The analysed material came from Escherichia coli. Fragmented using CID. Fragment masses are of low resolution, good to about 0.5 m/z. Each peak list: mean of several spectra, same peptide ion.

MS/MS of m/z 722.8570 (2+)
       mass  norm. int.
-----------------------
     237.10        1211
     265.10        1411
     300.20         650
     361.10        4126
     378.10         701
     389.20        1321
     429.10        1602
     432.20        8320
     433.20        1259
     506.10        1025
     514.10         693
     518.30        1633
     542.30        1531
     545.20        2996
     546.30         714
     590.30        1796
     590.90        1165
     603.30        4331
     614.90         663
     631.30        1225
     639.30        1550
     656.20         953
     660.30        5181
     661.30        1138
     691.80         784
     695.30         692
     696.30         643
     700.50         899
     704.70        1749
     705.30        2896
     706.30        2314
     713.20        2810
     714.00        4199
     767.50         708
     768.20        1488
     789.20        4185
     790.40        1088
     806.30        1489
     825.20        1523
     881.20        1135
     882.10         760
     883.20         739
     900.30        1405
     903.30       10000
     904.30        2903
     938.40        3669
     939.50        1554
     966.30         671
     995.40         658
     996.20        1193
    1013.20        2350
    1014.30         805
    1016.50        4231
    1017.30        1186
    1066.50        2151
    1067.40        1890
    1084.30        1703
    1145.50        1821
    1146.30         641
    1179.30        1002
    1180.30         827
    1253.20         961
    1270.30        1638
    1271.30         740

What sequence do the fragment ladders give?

With m/z 722.8570 and charge 2+, the precursor has a neutral mass of 1443.699 Da.

The y series is read from the C-terminus and starts from water plus a proton (19.018):
y2 361.10: +342.08 = a mass that would fit R + W
y3 432.20: +71.10 = A
y4 545.20: +113.00 = L/I
y5 660.30: +115.10 = D
y6 789.20: +128.90 = E
y7 903.30: +114.10 = N
y8 1016.50: +113.20 = L/I
y9 1145.50: +129.00 = E
Last y ion to whole peptide (MH+): 299.21 = a mass that would fit L/I + W

b ladder, starting at 1.007 for a proton, read from the N-terminus:
b(n) 300.20: +299.19 = a mass that would fit L/I + W
b(n) 429.10: +128.90 = E
b(n) 542.30: +113.20 = L/I
b(n) 656.20: +113.90 = N
b(n) 900.30: +244.10 = a mass that would fit D + E, or F + P, or L/I + M, or M(+15.99) + P
b(n) 1013.20: +112.90 = L/I
b(n) 1084.30: +71.10 = A
b(n) 1270.30: +186.00 = W
From the last b ion to the whole peptide (MH+, less water): 156.40 = R

Together the steps give <gap 299.19>ELNEDLAWR, with each open stretch written as its mass. Each L may be isoleucine.

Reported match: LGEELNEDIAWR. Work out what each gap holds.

The gap of 299.19 is LGE, calculated 299.148.
Peptide mass: 1443.699 Da (calculated).

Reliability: high, 99%
Peaks accounted for:
y7: 903.30
y3: 432.20
y5: 660.30
y8: 1016.50
precursor-H2O++: 714.00
y6: 789.20
y2: 361.10
y4: 545.20
y7 13C: 904.30
b9: 1013.20
b10-H2O: 1066.50
y9: 1145.50
b10: 1084.30
b11: 1270.30
b4: 429.10
b6-NH3: 639.30
b5: 542.30
b7-NH3: 768.20
b8: 900.30
y3 13C: 433.20
y5 13C: 661.30
b6: 656.20
b9 13C: 1014.30
b11 13C: 1271.30
y4 13C: 546.30
b7-H2O: 767.50
a5: 514.10
b9-H2O: 995.40
b3: 300.20
y9 13C: 1146.30